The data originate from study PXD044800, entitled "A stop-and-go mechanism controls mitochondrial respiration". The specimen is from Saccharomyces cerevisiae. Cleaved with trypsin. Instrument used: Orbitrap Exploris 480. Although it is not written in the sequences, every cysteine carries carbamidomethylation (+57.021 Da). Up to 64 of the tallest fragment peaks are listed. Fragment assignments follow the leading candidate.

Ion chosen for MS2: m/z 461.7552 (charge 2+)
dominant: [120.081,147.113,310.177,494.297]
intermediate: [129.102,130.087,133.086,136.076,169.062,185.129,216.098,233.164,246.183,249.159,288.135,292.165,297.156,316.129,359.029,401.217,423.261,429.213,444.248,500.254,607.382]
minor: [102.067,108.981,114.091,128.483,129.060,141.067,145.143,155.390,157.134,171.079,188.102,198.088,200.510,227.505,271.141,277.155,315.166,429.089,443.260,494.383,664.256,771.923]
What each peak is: 147.113 y1, 310.177 y2, 423.261 y3, 494.297 y4, 607.382 y5, 169.062 b2, 316.129 b3, 429.213 b4, 500.254 b5, 129.102 y1-H2O, 130.087 y1-NH3, 292.165 y2-H2O, 141.067 a2, 288.135 a3, 401.217 a4, 157.134 internal LA-CO, 185.129 internal LA, 249.159 internal LY-CO, 277.155 internal LY, 120.081 immonium F, 136.076 immonium Y
Call: [-18.0106]-EGFLALYK
Reliability: moderate, 75%
Precursor neutral mass: 921.496 Da